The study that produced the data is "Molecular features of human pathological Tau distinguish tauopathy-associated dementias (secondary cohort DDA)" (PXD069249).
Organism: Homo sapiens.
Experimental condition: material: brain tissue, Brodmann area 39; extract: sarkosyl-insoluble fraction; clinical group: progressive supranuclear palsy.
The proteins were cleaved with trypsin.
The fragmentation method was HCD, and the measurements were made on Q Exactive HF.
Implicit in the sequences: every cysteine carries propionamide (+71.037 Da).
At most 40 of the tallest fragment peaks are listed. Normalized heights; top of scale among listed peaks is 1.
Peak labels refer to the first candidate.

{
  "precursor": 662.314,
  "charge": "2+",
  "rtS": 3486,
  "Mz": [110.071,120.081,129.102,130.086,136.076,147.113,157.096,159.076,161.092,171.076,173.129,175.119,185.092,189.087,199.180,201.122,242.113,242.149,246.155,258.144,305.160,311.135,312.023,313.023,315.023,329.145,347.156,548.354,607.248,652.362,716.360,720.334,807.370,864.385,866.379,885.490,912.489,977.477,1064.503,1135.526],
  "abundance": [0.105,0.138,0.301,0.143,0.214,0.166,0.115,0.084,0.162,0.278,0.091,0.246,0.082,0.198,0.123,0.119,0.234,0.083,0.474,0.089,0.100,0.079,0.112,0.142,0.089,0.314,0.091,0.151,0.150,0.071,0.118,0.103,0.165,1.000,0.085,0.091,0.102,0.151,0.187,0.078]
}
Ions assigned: no ion series assigned
Likeliest peptide: no reliable match